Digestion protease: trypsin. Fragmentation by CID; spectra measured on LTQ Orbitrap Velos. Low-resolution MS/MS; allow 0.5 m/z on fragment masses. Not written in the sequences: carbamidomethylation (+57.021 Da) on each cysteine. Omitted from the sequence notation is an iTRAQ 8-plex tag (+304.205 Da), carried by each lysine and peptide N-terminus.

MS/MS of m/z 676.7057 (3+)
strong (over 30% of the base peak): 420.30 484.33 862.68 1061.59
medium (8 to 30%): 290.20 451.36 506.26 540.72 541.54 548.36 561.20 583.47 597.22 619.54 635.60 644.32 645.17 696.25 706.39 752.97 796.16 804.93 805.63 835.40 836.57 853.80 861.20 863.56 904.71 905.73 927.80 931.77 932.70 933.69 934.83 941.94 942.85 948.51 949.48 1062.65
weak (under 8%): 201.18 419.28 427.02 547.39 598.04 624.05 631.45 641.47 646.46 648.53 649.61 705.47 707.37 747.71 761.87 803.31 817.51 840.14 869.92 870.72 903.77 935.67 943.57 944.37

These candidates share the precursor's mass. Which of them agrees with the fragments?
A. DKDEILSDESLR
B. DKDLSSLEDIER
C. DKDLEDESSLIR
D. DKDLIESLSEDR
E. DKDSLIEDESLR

D, DKDLIESLSEDR.

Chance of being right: 0.99
Peak assignments: [(290.20, "y2"), (419.28, "y3"), (420.30, "b1"), (427.02, "b2++"), (484.33, "b3++"), (506.26, "y4"), (705.47, "b7++"), (706.39, "y6"), (707.37, "y6 M+1"), (752.97, "b8-H2O++"), (804.93, "y11++"), (805.63, "b9++"), (817.51, "y7-H2O"), (835.40, "y7"), (836.57, "y7 M+1"), (861.20, "b10-H2O++"), (927.80, "b11++"), (948.51, "y8"), (949.48, "y8 M+1"), (1061.59, "y9")]